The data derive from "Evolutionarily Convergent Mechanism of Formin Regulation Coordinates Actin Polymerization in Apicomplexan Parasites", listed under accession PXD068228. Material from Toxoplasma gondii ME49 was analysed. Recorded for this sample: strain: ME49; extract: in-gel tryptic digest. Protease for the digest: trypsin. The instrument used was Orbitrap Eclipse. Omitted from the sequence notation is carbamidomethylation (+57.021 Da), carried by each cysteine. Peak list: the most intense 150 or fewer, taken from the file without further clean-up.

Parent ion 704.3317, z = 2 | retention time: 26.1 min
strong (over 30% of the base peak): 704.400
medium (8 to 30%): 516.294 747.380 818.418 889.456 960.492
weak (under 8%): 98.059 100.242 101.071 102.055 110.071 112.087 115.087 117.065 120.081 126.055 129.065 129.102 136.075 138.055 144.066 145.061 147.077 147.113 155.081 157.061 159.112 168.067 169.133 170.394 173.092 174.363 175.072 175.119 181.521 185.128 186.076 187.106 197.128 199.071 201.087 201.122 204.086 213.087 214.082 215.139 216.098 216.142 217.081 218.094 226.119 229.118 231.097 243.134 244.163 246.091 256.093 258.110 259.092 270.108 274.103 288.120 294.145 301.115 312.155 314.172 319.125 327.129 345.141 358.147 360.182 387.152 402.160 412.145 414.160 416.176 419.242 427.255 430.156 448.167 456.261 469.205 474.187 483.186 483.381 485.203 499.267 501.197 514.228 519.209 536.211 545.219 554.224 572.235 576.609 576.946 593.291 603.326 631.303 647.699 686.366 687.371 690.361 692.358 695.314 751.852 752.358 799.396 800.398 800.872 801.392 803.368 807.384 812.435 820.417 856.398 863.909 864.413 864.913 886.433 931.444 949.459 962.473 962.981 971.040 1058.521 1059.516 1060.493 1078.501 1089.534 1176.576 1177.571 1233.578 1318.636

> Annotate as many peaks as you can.
AG-CO internal at 101.071; imm. E at 102.055; imm. R-NH3 at 112.087; SG-CO internal at 117.065; imm. F at 120.081; AG internal at 129.065; SG internal at 145.061; a2 at 147.077; b2-H2O at 157.061; EA-CO internal at 173.092; b2 at 175.072; y1 at 175.119; SE-H2O internal at 199.071; EA internal at 201.087; b3-H2O at 214.082; AGS internal at 216.098; SE internal at 217.081; GSE-H2O internal at 256.093; SEA-H2O internal at 270.108; GSE internal at 274.103; SEA internal at 288.120; b4-H2O at 301.115; b4 at 319.125; GSEA internal at 345.141; y3 at 419.242; b5-H2O at 430.156; b5 at 448.167; y4-NH3 at 499.267; b6-H2O at 501.197; y4 at 516.294; b6 at 519.209; b7-H2O at 572.235; y5 at 603.326; y6 at 690.361; y7 at 747.380; y8-H2O at 800.398; y8-NH3 at 801.392; y8 at 818.418; y9 at 889.456; y10 at 960.492; y11 at 1089.534; y12 at 1176.576; y12 M+1 at 1177.571; y13 at 1233.578

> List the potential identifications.
SSGSEAAAGSSPPFR, almost certain

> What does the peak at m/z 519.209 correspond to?
m/z: 519.209 | Ion: b6 | Description: the first 6 residues (SSGSEA), charge 1+